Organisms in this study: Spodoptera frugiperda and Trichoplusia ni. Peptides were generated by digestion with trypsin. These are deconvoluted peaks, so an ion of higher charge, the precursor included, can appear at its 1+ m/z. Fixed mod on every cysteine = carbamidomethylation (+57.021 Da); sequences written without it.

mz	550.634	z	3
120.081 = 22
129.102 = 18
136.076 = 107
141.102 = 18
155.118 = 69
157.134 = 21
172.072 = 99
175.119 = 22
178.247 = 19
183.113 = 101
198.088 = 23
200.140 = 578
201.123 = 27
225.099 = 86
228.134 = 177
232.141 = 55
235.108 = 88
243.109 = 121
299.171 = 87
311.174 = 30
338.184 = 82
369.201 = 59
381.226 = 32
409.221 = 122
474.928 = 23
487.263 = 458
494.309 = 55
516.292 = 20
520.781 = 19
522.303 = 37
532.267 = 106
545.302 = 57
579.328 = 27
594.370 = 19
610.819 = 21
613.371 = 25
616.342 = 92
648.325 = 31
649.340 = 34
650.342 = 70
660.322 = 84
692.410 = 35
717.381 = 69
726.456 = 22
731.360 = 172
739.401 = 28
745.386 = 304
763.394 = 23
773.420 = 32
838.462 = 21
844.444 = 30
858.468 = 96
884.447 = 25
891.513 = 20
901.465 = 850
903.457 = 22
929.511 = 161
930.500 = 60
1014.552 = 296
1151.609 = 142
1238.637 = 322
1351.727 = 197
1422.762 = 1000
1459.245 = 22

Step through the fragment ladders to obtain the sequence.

The precursor is at m/z 550.634, its charge is 3+, and its neutral mass is 1648.880 Da.

y ladder, read from the C-terminal end, beginning with water plus a proton (19.018):
y1 175.119: +156.101 = R
y2 232.141: +57.022 = G
y3 369.201: +137.060 = H
y4 532.267: +163.066 = Y
y5 660.322: +128.055 = Q
y6 731.360: +71.038 = A
y7 844.444: +113.084 = L/I
y8 901.465: +57.021 = G
y9 1014.552: +113.087 = L/I
y10 1151.609: +137.057 = H
y11 1238.637: +87.028 = S
y12 1351.727: +113.090 = L/I
y13 1422.762: +71.035 = A
Difference between MH+ and the last y ion: 227.13 = maybe A + R, or L/I + N, or Q + V; order not shown

The b ions, taken from the N-terminus, build up from a proton (1.007):
b2 228.134: +227.127 = maybe A + R, or L/I + N, or Q + V; order not shown
b3 299.171: +71.037 = A

These steps get as far as [gap 227.127]ALSHLGLAQYHGR, leaving the gaps open. Each L may be isoleucine.

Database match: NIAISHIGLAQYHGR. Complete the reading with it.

The gap of 227.127 is NI, calculated 227.127.
The whole peptide comes to 1648.880 Da, against 1648.880 measured.

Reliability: 99%
Annotation: Y immonium = 136.076; y1 = 175.119; internal IS-H2O = 183.113; a2 = 200.140; internal IS = 201.123; internal SH = 225.099; b2 = 228.134; y2 = 232.141; b3 = 299.171; internal ISH = 338.184; y3 = 369.201; internal AISH = 409.221; y13+++ = 474.928; y4 = 532.267; y11-H2O++ = 610.819; y5 = 660.322; y6 = 731.360; y7 = 844.444; y8-NH3 = 884.447; y8 = 901.465; y9 = 1014.552; y10 = 1151.609; y11 = 1238.637; y12 = 1351.727; y13 = 1422.762